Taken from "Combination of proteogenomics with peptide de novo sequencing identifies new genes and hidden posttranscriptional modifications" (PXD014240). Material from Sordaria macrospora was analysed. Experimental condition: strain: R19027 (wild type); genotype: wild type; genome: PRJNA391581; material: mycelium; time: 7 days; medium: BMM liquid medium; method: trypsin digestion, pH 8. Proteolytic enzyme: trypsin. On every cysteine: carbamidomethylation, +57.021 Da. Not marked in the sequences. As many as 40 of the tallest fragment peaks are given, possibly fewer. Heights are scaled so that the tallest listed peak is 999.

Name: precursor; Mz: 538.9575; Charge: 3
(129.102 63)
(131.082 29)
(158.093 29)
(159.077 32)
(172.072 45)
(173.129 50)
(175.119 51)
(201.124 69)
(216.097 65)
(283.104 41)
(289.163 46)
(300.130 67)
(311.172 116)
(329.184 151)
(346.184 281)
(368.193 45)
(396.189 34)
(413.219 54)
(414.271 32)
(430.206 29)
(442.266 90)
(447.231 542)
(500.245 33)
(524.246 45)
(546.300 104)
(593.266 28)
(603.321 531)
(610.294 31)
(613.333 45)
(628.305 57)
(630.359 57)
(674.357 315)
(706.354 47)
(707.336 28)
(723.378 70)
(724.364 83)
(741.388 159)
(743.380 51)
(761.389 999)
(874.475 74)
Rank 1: LSQIGNQISAGVTGGGR (99%)
Elemental formula: C66H115N23O24
Theoretical neutral mass: 1613.8485 Da
Mass error: +1.3 ppm
Share of listed intensity explained: 88%
Bond coverage: 13 of 16
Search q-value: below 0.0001
Species: Sordaria macrospora
Precursor neutral mass: 1613.851 Da
Order not fixed by the main ion series: L1-S2, G5-N6
Ions assigned:
  761.389 y(9)
  447.231 y(5)
  603.321 y(7)
  674.357 y(8)
  346.184 y(4)
  741.388 b(7)
  329.184 b(3)
  311.172 b(3)-H2O
  546.300 y(6)
  442.266 b(4)
  724.364 b(7)-NH3
  874.475 y(10)
  723.378 b(7)-H2O
  201.124 b(2)
  300.130 internal GNQ
  216.097 internal SQ
  175.119 y(1)
  743.380 y(9)-H2O
  173.129 a(2)
  289.163 y(3)
  613.333 b(6)
  172.072 internal GN
  414.271 a(4)
  159.077 internal SA
  158.093 y(1)-NH3
  430.206 y(5)-NH3
  131.082 internal SA-CO